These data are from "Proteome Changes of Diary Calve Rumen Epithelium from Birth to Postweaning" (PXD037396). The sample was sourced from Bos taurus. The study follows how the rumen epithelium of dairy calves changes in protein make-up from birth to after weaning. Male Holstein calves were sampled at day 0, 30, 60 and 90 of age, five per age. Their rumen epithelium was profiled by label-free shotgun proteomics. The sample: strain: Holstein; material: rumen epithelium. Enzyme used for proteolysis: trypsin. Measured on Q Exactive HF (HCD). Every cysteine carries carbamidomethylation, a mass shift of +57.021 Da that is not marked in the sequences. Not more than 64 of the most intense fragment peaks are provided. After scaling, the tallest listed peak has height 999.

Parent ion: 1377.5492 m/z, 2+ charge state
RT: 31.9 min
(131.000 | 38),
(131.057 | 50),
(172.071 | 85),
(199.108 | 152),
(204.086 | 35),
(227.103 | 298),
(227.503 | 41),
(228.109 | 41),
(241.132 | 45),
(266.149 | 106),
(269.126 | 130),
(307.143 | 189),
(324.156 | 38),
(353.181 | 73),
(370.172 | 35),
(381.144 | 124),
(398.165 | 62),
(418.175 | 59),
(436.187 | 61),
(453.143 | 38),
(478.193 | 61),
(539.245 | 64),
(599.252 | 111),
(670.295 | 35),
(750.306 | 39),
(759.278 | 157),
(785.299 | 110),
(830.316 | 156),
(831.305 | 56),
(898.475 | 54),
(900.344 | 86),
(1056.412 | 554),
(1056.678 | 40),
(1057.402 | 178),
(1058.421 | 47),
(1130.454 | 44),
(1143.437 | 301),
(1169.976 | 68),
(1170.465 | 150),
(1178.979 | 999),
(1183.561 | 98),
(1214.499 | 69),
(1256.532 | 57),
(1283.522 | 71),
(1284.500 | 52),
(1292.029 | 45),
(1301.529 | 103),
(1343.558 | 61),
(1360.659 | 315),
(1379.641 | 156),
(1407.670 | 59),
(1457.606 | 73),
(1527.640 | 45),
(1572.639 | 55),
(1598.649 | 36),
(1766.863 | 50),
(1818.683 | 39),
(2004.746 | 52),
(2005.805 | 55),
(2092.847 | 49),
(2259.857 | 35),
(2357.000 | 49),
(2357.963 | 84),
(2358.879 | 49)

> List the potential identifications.
GNPEPPASGEMDDNSLSPEACYECK, 0.99

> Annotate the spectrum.
307.14 is y2, 436.19 is y3, 599.25 is y4, 759.28 is y5, 830.32 is y6, 1056.41 is y8, 1143.44 is y9, 1256.53 is y10, 1343.56 is y11, 1457.61 is y12, 1572.64 is y13, 1818.68 is y15, 2004.75 is y17, 2259.86 is y20, 1130.45 is y20^2, 1178.98 is y21^2, 1292.03 is y23^2, 172.07 is b2, 269.13 is b3, 398.17 is b4, 418.18 is y3-H2O, 1169.98 is y21-H2O^2, 1170.47 is y21-NH3^2, 1283.52 is y23-NH3^2, 381.14 is b4-NH3, 478.19 is b5-NH3, 241.13 is a3, 370.17 is a4, 199.11 is internal PE-CO, 227.10 is internal PE, 266.15 is internal PPA, 324.16 is internal PEP, 353.18 is internal PPAS, 453.14 is internal CYE, 539.25 is internal PPASGE